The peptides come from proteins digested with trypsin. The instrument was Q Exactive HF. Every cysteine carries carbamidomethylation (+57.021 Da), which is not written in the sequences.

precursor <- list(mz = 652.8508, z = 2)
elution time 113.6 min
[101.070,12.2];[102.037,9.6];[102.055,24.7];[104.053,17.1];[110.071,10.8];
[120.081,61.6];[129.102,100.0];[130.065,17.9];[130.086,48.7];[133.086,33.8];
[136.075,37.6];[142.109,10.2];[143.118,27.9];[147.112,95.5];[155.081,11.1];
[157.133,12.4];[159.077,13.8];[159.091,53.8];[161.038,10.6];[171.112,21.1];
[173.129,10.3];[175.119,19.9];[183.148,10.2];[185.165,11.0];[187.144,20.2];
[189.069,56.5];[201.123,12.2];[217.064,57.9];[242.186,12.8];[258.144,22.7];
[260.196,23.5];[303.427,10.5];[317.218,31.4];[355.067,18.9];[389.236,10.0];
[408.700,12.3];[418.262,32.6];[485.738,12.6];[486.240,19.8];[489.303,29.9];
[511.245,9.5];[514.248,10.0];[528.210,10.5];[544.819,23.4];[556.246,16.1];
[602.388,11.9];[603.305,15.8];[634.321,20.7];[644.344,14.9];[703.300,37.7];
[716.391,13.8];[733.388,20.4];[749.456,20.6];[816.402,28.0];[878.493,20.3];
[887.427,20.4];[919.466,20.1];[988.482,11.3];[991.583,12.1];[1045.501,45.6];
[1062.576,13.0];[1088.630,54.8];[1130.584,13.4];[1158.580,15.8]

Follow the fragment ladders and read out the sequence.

The precursor's neutral mass is 1303.687 Da, given m/z 652.8508 and charge 2+.

Reading the y ions from the C-terminus, with water plus a proton (19.018) as the start:
y1 147.112: +128.094 = K
y2 260.196: +113.084 = L/I
y3 317.218: +57.022 = G
y4 418.262: +101.044 = T
y5 489.303: +71.041 = A
y6 602.388: +113.085 = L/I
y7 749.456: +147.068 = F
y8 878.493: +129.037 = E
y9 991.583: +113.090 = L/I
y10 1088.630: +97.047 = P
Subtracting the last y ion from MH+: 216.06 = a gap that fits D + T, or E + S (order open)

b series | from N-terminus | start H+ (1.007):
b2 217.064: +216.057 = a gap that fits D + T, or E + S (order open)
b? 556.246: +339.182 = an open gap
b? 703.300: +147.054 = F
b? 816.402: +113.102 = L/I
b? 887.427: +71.025 = A
b? 988.482: +101.055 = T
b? 1045.501: +57.019 = G
b? 1158.580: +113.079 = L/I
Last b ion to MH+ minus water: 128.10 = K

Result: (216.057 Da)PLEFLATGLK, incomplete where a mass is shown. L is written for L/I.

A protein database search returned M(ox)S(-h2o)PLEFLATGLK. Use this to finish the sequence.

Gap 216.057 -> M(ox)S(-h2o) (216.057)
Calculated mass 1303.685 Da; observed 1303.687 Da.

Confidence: probable
Matched peaks: 102.06 -> Imm-E; 104.05 -> Imm-M; 120.08 -> Imm-F; 129.10 -> y(1)-H2O; 130.09 -> y(1)-NH3; 143.12 -> int. GL-CO; 147.11 -> y(1); 159.08 -> int. TG; 171.11 -> int. GL; 189.07 -> a(2); 217.06 -> b(2); 242.19 -> y(2)-H2O; 260.20 -> y(2); 317.22 -> y(3); 418.26 -> y(4); 489.30 -> y(5); 544.82 -> y(10)²⁺; 556.25 -> b(5); 602.39 -> y(6); 644.34 -> p-NH3²⁺; 703.30 -> b(6); 749.46 -> y(7); 816.40 -> b(7); 878.49 -> y(8); 887.43 -> b(8); 988.48 -> b(9); 991.58 -> y(9); 1045.50 -> b(10); 1088.63 -> y(10); 1130.58 -> a(11); 1158.58 -> b(11)